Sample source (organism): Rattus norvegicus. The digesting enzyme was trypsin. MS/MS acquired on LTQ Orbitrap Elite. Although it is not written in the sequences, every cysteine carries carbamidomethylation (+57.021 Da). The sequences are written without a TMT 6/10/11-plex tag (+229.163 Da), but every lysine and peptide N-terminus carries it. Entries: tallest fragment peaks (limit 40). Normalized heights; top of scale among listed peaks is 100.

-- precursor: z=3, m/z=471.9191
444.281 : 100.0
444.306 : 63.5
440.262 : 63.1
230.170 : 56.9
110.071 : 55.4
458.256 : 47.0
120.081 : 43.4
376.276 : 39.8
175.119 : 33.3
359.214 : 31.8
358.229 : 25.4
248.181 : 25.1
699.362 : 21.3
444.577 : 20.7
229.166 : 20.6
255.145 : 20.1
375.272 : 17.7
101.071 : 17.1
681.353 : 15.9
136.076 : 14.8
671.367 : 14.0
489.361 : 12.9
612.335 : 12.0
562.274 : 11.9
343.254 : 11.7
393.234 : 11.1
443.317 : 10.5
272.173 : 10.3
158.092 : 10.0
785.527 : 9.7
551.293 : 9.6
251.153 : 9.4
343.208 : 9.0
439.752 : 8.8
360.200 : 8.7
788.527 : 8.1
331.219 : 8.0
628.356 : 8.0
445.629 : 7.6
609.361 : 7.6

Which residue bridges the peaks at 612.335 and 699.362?
The spacing comes out at 87.027. That corresponds to serine (S), residue mass 87.032.

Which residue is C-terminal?
Residue: arginine (R).

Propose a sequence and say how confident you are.
#1 GGGGPGSFQPAPR - very strong

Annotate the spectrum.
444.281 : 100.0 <?>
444.306 : 63.5 <?>
440.262 : 63.1 <y4>
230.170 : 56.9 <whole tag>
110.071 : 55.4 <?>
458.256 : 47.0 <b4>
120.081 : 43.4 <immonium F>
376.276 : 39.8 <?>
175.119 : 33.3 <y1>
359.214 : 31.8 <?>
358.229 : 25.4 <?>
248.181 : 25.1 <?>
699.362 : 21.3 <b7>
444.577 : 20.7 <?>
229.166 : 20.6 <?>
255.145 : 20.1 <y2-NH3>
375.272 : 17.7 <?>
101.071 : 17.1 <immonium Q>
681.353 : 15.9 <b7-H2O>
136.076 : 14.8 <?>
671.367 : 14.0 <a7>
489.361 : 12.9 <?>
612.335 : 12.0 <b6>
562.274 : 11.9 <?>
343.254 : 11.7 <?>
393.234 : 11.1 <?>
443.317 : 10.5 <?>
272.173 : 10.3 <y2>
158.092 : 10.0 <y1-NH3>
785.527 : 9.7 <?>
551.293 : 9.6 <y5-NH3>
251.153 : 9.4 <?>
343.208 : 9.0 <y3>
439.752 : 8.8 <?>
360.200 : 8.7 <?>
788.527 : 8.1 <?>
331.219 : 8.0 <?>
628.356 : 8.0 <?>
445.629 : 7.6 <?>
609.361 : 7.6 <?>